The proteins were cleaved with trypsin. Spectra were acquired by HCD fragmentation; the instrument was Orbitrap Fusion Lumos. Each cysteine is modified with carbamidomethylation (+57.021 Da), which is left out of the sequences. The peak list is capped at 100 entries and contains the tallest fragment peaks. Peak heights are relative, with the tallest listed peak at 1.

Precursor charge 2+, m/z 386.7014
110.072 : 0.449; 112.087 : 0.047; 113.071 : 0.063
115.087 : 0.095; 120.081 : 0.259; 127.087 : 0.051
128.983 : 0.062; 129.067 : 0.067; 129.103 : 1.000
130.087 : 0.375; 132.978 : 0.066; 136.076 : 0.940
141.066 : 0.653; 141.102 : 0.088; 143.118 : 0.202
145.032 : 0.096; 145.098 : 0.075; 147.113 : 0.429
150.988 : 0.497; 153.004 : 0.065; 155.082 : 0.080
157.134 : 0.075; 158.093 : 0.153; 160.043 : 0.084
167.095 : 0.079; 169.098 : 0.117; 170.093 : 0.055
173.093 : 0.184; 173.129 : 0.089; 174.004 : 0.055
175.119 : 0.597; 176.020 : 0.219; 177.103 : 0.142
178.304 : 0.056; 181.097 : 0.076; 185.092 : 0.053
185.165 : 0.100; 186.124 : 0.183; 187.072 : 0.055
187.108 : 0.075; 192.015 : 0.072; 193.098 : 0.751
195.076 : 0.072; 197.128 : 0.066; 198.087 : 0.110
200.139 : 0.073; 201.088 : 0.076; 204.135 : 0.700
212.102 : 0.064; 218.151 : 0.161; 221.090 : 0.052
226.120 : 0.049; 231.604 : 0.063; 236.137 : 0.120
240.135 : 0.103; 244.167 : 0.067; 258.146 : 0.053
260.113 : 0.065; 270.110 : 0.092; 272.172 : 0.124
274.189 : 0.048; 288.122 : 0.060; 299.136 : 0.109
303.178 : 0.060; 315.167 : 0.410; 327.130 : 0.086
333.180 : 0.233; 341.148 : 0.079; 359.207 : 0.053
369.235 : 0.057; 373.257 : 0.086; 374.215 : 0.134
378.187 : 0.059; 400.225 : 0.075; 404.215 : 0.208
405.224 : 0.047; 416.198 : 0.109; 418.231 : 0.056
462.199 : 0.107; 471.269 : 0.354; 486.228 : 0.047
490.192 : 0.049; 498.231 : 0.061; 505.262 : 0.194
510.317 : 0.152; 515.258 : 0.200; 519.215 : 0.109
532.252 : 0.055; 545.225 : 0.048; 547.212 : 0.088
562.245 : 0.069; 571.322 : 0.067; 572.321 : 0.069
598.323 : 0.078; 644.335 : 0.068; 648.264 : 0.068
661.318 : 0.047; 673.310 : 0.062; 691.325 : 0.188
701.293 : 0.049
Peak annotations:
ion	m/z
y1 +R	175.119
y2 +Q	303.178
y3 +A	374.215
y4 +P	471.269
y4(2+)	236.137
y5 +T	572.321
b2 +EA	201.088
y1-17	158.093
a2	173.093
prec-17(2+)	378.187
immonium R-17	112.087
Sequence: EATPAQR (prob. 0.90)
Mods: none | Formula: C31H53N11O12 | Error: +0.9 ppm | Share of listed intensity explained: 12% | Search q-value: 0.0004 | Order not shown by the fragments: E1-A2